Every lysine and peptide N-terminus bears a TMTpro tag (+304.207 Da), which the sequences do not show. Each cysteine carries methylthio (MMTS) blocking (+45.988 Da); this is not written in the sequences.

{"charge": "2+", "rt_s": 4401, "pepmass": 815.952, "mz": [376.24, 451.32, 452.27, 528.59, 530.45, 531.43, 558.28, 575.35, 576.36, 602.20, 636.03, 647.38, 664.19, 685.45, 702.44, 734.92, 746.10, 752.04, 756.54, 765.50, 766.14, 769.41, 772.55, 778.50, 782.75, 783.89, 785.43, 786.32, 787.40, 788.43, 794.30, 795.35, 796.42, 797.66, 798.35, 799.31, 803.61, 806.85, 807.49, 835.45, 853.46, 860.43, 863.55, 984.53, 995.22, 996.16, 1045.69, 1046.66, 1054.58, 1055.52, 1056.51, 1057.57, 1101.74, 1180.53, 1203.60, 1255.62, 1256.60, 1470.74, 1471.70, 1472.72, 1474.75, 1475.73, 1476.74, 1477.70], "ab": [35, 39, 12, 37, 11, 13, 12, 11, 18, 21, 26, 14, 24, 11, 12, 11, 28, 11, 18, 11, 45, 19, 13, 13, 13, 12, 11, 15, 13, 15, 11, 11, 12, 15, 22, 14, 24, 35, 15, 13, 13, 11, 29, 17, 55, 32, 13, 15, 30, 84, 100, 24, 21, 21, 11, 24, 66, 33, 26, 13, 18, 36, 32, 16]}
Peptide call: ASLACGPMVK
Conf.: very strong, 99%
Chemical formula: C58[13C]14H125N13[15N]4O18S3; Intensity explained: 27%; Backbone bonds with an ion: 6 of 9; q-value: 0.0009; From protein: Cytoplasmic dynein 1 heavy chain 1 (DYNC1H1, Q14204)
What each peak is:
ion	m/z
b1	376.24
y1	451.32
y1 isotope	452.27
y7++	528.59
b3-H2O	558.28
b3	576.36
b4	647.38
y4	778.50
b5	796.42
parent-H2O++	806.85
y5	835.45
b6	853.46
y6	984.53
y7	1055.52
b9	1180.53
y9	1255.62

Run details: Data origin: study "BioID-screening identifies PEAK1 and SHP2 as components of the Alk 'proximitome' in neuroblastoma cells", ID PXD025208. Material from Homo sapiens was analysed. The sample: strain: neuroblastoma cell line expressing inducible ALK-BirA*; material: cells; extract: streptavidin pull-down of biotinylated proteins. The protein sample was treated with trypsin for digestion. Acquisition: CID on Orbitrap Fusion Lumos. Fragments were measured at unit resolution, so match them within 0.5 m/z.